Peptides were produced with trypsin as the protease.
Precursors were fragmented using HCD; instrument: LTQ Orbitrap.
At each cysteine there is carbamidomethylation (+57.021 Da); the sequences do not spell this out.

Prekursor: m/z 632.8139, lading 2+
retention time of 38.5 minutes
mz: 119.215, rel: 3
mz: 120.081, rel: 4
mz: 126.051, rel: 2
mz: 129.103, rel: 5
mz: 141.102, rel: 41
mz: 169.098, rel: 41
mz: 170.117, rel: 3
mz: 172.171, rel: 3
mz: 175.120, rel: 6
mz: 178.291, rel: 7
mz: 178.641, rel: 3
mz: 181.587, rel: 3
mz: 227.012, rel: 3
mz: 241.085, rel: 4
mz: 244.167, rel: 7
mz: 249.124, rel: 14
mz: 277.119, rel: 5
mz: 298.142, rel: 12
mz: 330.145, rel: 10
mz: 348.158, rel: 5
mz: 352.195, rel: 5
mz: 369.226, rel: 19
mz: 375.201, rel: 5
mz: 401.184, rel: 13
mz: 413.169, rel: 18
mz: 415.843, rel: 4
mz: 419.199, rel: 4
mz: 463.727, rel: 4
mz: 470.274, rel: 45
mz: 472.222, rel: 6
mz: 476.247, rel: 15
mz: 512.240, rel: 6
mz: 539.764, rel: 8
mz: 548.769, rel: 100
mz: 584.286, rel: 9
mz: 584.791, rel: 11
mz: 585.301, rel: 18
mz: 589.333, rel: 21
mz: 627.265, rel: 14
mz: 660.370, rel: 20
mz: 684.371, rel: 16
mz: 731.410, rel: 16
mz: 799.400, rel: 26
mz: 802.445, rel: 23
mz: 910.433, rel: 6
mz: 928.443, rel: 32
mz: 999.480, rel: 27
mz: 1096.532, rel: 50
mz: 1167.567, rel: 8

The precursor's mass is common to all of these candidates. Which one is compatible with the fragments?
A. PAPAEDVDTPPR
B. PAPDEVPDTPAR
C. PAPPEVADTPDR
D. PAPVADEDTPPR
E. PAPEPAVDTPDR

PAPAEDVDTPPR, listed as A.

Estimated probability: 0.99
Assignments:
y1 175.120
y3 369.226
y4 470.274
y5 585.301
y6 684.371
y7 799.400
y8 928.443
y9 999.480
y10 1096.532
y10^2+ 548.769
y11 1167.567
y11^2+ 584.286
b2 169.098
y3-NH3 352.195
y8-H2O 910.433
y10-H2O^2+ 539.764
a2 141.102
internal PAE 298.142
internal PAED 413.169
internal PAEDV 512.240
internal PAEDVD 627.265
y11^2+ isotope 584.791